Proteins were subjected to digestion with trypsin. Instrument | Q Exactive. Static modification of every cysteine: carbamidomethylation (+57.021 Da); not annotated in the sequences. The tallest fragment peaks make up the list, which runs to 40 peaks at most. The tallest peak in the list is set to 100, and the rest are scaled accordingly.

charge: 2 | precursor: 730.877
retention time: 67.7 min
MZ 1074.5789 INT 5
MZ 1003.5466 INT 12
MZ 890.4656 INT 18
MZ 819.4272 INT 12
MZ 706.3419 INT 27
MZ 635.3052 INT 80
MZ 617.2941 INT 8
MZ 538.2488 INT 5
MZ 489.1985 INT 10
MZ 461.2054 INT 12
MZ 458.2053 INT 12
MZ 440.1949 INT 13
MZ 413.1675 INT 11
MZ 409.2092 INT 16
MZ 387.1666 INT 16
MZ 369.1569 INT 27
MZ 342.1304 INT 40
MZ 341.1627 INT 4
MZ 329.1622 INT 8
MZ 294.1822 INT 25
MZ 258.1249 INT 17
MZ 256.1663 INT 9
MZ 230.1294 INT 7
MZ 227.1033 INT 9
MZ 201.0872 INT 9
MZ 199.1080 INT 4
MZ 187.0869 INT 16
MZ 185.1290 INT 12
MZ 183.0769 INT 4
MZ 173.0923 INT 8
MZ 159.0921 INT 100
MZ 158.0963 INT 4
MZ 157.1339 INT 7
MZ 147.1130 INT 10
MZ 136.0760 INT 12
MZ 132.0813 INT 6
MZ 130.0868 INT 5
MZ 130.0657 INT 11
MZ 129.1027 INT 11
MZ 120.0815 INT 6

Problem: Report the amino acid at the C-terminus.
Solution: Lysine, K.

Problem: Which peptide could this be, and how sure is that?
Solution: EAWALALAPEDFK, very strong, 99%

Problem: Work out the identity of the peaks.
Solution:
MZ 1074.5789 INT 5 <y10>
MZ 1003.5466 INT 12 <y9>
MZ 890.4656 INT 18 <y8>
MZ 819.4272 INT 12 <y7>
MZ 706.3419 INT 27 <y6>
MZ 635.3052 INT 80 <y5>
MZ 617.2941 INT 8 <y5-H2O>
MZ 538.2488 INT 5 <y4>
MZ 489.1985 INT 10 <internal-PEDF>
MZ 461.2054 INT 12 <n/a>
MZ 458.2053 INT 12 <b4>
MZ 440.1949 INT 13 <b4-H2O>
MZ 413.1675 INT 11 <internal-APED>
MZ 409.2092 INT 16 <y3>
MZ 387.1666 INT 16 <b3>
MZ 369.1569 INT 27 <b3-H2O>
MZ 342.1304 INT 40 <internal-PED>
MZ 341.1627 INT 4 <n/a>
MZ 329.1622 INT 8 <internal-AWA>
MZ 294.1822 INT 25 <y2>
MZ 258.1249 INT 17 <internal-AW>
MZ 256.1663 INT 9 <internal-ALA>
MZ 230.1294 INT 7 <internal-AW-CO>
MZ 227.1033 INT 9 <internal-PE>
MZ 201.0872 INT 9 <b2>
MZ 199.1080 INT 4 <internal-PE-CO>
MZ 187.0869 INT 16 <n/a>
MZ 185.1290 INT 12 <internal-AL>
MZ 183.0769 INT 4 <b2-H2O>
MZ 173.0923 INT 8 <a2>
MZ 159.0921 INT 100 <Imm-W>
MZ 158.0963 INT 4 <n/a>
MZ 157.1339 INT 7 <internal-AL-CO>
MZ 147.1130 INT 10 <y1>
MZ 136.0760 INT 12 <n/a>
MZ 132.0813 INT 6 <n/a>
MZ 130.0868 INT 5 <y1-NH3>
MZ 130.0657 INT 11 <n/a>
MZ 129.1027 INT 11 <y1-H2O>
MZ 120.0815 INT 6 <Imm-F>